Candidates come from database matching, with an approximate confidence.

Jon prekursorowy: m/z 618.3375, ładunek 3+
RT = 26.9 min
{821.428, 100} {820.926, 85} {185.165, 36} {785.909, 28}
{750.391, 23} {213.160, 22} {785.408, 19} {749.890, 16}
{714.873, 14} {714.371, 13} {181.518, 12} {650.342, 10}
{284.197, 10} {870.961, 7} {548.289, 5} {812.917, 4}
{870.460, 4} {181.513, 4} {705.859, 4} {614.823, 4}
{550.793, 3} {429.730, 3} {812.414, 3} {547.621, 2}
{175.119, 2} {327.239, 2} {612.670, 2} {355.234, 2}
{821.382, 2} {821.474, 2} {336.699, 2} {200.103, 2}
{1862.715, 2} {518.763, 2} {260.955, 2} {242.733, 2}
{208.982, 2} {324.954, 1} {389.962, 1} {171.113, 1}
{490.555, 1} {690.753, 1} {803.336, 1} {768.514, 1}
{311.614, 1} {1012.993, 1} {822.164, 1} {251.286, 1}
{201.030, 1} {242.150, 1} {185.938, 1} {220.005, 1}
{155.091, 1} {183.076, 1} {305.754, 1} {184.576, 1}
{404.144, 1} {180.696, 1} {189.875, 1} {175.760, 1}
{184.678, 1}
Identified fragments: int(VA) = 171.113; y1 = 175.119; a2 = 185.165; int(AQ) = 200.103; b2 = 213.160; int(QL) = 242.150; b3 = 284.197; a4 = 327.239; y6++ = 336.699; b4 = 355.234; y8++ = 429.730; y16+++ = 547.621; y10++ = 550.793; y11++ = 614.823; y12++ = 650.342; y13-NH3++ = 705.859; y13++ = 714.371; y13++ 13C = 714.873; y14++ = 749.890; y14++ 13C = 750.391; y15++ = 785.408; y15++ 13C = 785.909; y16-NH3++ = 812.414; y16-NH3++ 13C = 812.917; y16++ = 820.926; y16++ 13C = 821.428; y17++ = 870.460; y17++ 13C = 870.961
Candidates:
  LVAAAQAQLEADRQAAAR 0.99
Modified residues: none | Monoisotopic mass: 1851.9915 Da | Error: -0.5 ppm | Explained intensity: 87% | Backbone bonds with an ion: 11 of 17 | Precursor neutral mass: 1851.991 Da

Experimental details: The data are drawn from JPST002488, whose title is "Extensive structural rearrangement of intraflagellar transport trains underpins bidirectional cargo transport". organism=Chlamydomonas reinhardtii. Deciliated cilia cross-linked in situ with 1 mM DSSO, acetone precipitated, reduced, alkylated, digested with trypsin/LysC, C18 desalted, fractionated by Superdex 30 size exclusion chromatography; Orbitrap Eclipse LC-MS with FAIMS at several compensation voltages. The sample: strain: CC-4422 (dhc1b-3, mt+); genotype: dhc1b-3 temperature-sensitive dynein-2 heavy chain mutant; material: cilia; treatment: 34 °C for 10 hours, in situ DSSO cross-linking; medium: Tris-acetate-phosphate (TAP); extract: DSSO cross-linked peptides, size exclusion chromatography fraction; fraction: SEC C4. Enzymatic digestion was performed using trypsin. MS instrument: Orbitrap Eclipse.